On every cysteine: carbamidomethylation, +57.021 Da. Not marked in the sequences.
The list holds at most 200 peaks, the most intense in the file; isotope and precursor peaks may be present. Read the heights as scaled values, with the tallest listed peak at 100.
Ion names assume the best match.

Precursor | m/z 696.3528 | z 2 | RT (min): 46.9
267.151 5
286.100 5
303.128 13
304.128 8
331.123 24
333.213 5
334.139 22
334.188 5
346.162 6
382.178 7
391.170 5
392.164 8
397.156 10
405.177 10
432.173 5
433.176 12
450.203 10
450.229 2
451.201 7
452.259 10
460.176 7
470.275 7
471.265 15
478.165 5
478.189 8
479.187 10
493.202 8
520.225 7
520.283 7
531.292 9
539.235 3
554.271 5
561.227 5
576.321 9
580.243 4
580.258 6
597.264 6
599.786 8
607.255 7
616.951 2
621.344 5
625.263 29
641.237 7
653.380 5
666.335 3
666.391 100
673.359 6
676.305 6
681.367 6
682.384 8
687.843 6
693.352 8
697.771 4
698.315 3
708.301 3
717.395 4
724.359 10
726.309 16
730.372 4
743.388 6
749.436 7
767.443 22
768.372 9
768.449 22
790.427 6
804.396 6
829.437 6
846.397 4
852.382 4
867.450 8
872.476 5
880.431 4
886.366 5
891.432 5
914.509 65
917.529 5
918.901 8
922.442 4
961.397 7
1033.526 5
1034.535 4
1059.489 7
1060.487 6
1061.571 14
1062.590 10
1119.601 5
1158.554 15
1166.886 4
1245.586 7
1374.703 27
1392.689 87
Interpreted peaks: 303.128 -> a4, 331.123 -> b4, 333.213 -> y3, 334.139 -> internal GEF, 334.188 -> internal PVH, 452.259 -> y4-H2O, 460.176 -> b5-H2O, 470.275 -> y4, 478.189 -> b5, 531.292 -> y9²⁺, 597.264 -> a6, 607.255 -> b6-H2O, 625.263 -> b6, 666.391 -> y6, 687.843 -> precursor-NH3²⁺, 698.315 -> a7, 708.301 -> b7-H2O, 726.309 -> b7, 749.436 -> y7-H2O, 767.443 -> y7, 914.509 -> y8, 922.442 -> b9, 1059.489 -> b10, 1060.487 -> b10 M+1, 1061.571 -> y9, 1158.554 -> b11, 1245.586 -> b12
Candidate: SGGEFFTPVHVSK, 0.99
Modified residues: none | Elemental formula: C64H94N16O19 | Precursor error: +2.1 ppm | Explained intensity: 45% | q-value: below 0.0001 | From protein: site-specific DNA-methyltransferase (adenine-specific) (Fjoh_4393, A5FBM8) | Neutral mass: 1390.691 Da | Order taken from the database: S1-E4, P8-V9

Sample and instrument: Sample source (organism): Flavobacterium johnsoniae. The sample: medium: CYE medium. Digestion enzyme: trypsin. Acquisition was done on timsTOF Pro.